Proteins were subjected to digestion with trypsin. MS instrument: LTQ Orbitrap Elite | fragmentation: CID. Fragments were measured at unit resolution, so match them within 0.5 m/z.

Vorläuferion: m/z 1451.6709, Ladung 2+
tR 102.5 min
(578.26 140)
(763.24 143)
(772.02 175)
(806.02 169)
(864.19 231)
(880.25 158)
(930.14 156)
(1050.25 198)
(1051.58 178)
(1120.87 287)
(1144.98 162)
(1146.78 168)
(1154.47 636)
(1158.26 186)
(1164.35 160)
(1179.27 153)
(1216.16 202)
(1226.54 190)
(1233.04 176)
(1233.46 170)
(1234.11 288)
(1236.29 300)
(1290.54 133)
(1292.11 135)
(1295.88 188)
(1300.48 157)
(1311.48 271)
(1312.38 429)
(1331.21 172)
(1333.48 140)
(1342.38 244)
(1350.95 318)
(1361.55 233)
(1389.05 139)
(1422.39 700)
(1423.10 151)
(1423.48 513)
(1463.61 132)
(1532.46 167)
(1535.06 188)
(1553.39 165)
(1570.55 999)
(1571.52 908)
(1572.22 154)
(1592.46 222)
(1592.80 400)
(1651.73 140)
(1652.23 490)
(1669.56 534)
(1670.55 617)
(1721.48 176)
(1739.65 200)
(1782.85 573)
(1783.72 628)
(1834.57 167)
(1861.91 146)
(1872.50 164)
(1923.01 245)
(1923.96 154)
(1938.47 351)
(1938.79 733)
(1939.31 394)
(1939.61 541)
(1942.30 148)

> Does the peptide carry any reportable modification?
Negative.

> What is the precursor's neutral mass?
2901.327 Da. Working: subtract the proton mass 1.00728 from the m/z, then multiply by 2.

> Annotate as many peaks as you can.
578.26 [y5+]; 864.19 [y8+]; 1050.25 [y10+]; 1164.35 [y11+]; 1311.48 [y12+]; 1570.55 [y14+]; 1669.56 [y15+]; 1782.85 [y16+]; 1938.79 [y18+]; 1154.47 [y22++]; 1350.95 [y25++]; 1233.46 [b12+]; 1463.61 [b14+]; 1571.52 [y14+ iso1]; 1670.55 [y15+ iso1]; 1783.72 [y16+ iso1]

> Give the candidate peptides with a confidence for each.
  SDTEYGPLTGVIVMQFNADNATDQTSK (99%)

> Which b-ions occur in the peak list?
b12 and b14.